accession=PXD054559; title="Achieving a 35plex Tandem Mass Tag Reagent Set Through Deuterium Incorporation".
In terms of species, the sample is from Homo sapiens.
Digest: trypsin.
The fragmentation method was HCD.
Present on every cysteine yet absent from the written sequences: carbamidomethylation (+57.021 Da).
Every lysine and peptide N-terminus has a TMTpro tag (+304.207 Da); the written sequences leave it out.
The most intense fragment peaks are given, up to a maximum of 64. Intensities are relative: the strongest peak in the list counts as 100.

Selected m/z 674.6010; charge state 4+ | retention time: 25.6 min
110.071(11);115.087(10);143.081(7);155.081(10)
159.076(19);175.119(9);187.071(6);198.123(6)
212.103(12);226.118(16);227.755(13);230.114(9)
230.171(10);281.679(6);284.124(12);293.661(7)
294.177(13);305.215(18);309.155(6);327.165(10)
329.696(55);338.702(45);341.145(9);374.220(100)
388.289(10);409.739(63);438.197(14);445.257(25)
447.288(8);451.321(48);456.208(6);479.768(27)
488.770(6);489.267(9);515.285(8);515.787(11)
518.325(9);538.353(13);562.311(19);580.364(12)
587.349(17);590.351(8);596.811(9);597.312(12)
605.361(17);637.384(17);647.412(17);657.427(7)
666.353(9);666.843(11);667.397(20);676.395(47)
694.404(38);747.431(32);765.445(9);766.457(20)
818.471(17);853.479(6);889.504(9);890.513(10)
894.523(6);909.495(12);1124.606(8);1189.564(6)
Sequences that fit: {"AAASAAAASAASGSPGPGEGSAGGEK": "confident"}
Monoisotopic mass: 2694.3706 Da | Mass error: +1.6 ppm | Explained intensity: 57% | Protein: Transcription intermediary factor 1-beta (TRIM28, Q13263) | Taxon: Homo sapiens | Order not fixed by the main ion series: A1-A2, S9-G16, P17-E19, G20-S21
Ion assignments: [(451.321, "y1"), (580.364, "y2"), (637.384, "y3"), (694.404, "y4"), (765.445, "y5"), (909.495, "y7"), (596.811, "y10^2"), (447.288, "b2"), (518.325, "b3"), (605.361, "b4"), (676.395, "b5"), (747.431, "b6"), (818.471, "b7"), (889.504, "b8"), (281.679, "y2-H2O^2"), (338.702, "y4-H2O^2"), (374.220, "y5-H2O^2"), (587.349, "b4-H2O"), (115.087, "int(AA-CO)"), (143.081, "int(AA)"), (155.081, "int(PG)"), (159.076, "int(AS)"), (187.071, "int(GE)"), (212.103, "int(GPG)"), (230.114, "int(AAS)"), (284.124, "int(PGE)"), (309.155, "int(PGPG)"), (341.145, "int(GPGE)"), (438.197, "int(PGPGE)"), (305.215, "intact tag"), (597.312, "y10^2+i"), (890.513, "b8+i")]